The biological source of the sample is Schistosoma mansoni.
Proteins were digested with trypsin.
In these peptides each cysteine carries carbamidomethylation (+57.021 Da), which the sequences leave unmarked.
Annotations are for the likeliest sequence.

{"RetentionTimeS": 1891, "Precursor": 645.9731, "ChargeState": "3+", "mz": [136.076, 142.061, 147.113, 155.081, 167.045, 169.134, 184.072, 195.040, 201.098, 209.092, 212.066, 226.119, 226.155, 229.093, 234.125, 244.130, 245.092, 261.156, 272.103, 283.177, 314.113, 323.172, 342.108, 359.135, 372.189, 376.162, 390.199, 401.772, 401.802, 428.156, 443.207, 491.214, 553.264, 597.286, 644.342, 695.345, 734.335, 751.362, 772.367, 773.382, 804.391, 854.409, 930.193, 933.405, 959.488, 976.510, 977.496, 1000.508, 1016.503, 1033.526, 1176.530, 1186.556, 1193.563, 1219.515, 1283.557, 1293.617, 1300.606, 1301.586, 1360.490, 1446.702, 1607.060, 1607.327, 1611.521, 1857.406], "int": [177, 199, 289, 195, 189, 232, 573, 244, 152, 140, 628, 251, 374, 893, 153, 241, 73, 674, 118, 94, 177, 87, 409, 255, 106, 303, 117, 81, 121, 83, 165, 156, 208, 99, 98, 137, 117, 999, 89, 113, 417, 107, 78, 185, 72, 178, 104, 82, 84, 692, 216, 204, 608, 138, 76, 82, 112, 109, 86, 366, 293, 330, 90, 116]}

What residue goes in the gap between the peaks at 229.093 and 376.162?
The distance between the peaks is 147.069, which fits the residue mass of phenylalanine (F), 147.068.

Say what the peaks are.
136.076,immonium Y
147.113,y1
155.081,internal GP
201.098,a2
212.066,b2-17
226.155,internal PK
229.093,b2
244.130,y2-17
261.156,y2
283.177,internal GPK
359.135,b3-17
372.189,y3-18
376.162,b3
390.199,y3
443.207,internal CGPK
491.214,internal PTYE
553.264,y4
597.286,y10^2+
695.345,y12^2+
734.335,y6-17
751.362,y6
772.367,y14-17^2+
854.409,y15^2+
959.488,y8-17
976.510,y8
1016.503,y9-17
1033.526,y9
1176.530,y10-17
1193.563,y10
1446.702,y13

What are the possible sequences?
NNFNGPVCGPKPTYENK (secure, 99%)